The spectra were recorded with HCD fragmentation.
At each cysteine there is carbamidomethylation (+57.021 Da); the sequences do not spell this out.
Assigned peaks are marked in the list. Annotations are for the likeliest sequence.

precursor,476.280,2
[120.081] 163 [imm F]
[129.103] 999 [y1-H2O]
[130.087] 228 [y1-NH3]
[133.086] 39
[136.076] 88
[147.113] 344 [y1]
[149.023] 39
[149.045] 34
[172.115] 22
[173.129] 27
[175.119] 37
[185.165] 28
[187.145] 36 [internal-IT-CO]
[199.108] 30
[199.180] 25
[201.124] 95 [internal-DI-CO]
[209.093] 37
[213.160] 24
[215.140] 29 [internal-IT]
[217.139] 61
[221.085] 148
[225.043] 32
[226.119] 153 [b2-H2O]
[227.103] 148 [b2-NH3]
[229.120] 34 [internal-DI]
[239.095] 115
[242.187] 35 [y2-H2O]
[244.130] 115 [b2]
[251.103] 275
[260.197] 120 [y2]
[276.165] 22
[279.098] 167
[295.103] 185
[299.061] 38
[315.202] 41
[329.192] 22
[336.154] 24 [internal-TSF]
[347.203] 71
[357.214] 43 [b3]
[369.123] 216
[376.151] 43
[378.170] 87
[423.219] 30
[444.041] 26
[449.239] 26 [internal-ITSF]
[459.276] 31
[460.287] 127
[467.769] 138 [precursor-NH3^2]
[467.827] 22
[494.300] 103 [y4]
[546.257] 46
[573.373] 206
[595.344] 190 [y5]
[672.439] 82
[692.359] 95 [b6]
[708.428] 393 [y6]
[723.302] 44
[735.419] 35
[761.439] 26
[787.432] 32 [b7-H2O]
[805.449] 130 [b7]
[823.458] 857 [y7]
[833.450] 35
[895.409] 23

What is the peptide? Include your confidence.
KDITSFLK (very high)

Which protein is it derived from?
Cytochrome P450 2U1 (CYP2U1, Q7Z449), residues 292 to 299.

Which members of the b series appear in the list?
b2, b3, b6 and b7.